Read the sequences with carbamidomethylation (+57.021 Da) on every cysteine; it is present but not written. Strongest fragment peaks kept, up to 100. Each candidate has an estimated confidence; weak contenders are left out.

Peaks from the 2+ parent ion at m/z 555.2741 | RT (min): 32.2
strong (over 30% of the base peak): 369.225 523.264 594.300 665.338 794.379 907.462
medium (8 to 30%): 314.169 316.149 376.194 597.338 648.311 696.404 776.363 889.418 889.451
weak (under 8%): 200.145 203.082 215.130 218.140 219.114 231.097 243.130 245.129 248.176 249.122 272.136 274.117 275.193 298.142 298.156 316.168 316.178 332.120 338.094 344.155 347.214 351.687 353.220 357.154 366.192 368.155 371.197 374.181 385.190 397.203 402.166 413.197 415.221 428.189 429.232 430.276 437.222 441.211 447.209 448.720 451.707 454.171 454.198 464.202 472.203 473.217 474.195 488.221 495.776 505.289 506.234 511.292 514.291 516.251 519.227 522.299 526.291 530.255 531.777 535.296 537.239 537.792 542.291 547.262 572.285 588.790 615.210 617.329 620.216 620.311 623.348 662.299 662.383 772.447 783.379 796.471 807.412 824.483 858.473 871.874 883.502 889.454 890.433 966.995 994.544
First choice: AMLEAAFSNR - 99%
Mods: none
Theoretical neutral mass: 1108.5335 Da
Intensity explained: 61%
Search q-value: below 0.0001
From protein: Aspartate aminotransferase (CCNA_00775, A0A0H3C4K9)
Observed mass: 1108.534 Da
Order taken from the database: A1-M2, S8-R10
Labelled peaks:
203.082	b2+
219.114	int AF
272.136	y2-NH3+
298.156	b3-H2O+
314.169	int LEA
316.168	b3+
376.194	y3+
506.234	y4-NH3+
516.251	b5+
523.264	y4+
594.300	y5+
648.311	y6-NH3+
665.338	y6+
776.363	y7-H2O+
794.379	y7+
889.454	y8-H2O+
890.433	y8-NH3+
907.462	y8+
Likely also present: TDVVVIDPPR, 2+, precursor 555.81. Ions: b3+ 316.149, y3+ 369.225, b4+ 415.221, b5+ 514.291, y5+ 597.338, y6+ 696.404

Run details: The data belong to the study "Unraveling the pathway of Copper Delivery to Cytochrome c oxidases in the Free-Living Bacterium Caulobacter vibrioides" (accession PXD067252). Organism of origin: Caulobacter vibrioides NA1000. Sample details: strain: NA1000; material: whole cells. Proteolytic enzyme: trypsin. These spectra were measured on timsTOF Pro.